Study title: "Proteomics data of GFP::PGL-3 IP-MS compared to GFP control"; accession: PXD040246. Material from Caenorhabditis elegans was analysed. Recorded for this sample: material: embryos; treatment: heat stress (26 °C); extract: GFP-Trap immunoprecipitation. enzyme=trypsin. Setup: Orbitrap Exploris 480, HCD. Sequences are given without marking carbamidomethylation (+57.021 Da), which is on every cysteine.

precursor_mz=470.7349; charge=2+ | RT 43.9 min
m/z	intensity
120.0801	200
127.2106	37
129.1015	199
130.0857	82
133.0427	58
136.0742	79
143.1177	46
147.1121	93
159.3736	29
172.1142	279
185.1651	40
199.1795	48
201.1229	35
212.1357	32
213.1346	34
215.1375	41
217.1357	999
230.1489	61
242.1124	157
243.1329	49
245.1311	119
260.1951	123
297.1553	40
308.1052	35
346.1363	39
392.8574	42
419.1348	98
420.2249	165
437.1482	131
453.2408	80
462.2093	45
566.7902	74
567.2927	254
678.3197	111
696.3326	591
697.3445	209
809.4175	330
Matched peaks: 147.1121 [y1 +K], 260.1951 [y2 +L], 420.2249 [y3 +C], 567.2927 [y4 +F], 696.3326 [y5 +E], 809.4175 [y6 +L], 245.1311 [b2 +ML], 129.1015 [y1-H2O], 130.0857 [y1-NH3], 678.3197 [y5-H2O], 217.1357 [a2], 215.1375 [internal LE-CO], 243.1329 [internal LE], 308.1052 [internal FC], 419.1348 [internal EFC-H2O], 437.1482 [internal EFC], 120.0801 [imm. F], 133.0427 [imm. C(cam)]
Best hit: MLEFCLK
Confidence: very high, 99%
Chemical formula: C42H69N9O11S2; Calculated mass: 939.4558 Da; Error: -0.6 ppm; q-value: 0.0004; Source protein: Striatin N-terminal domain-containing protein (cash-1, A0A486WY88); Protein positions: 81-87; Measured neutral mass: 939.455 Da; Order not fixed by the main ion series: none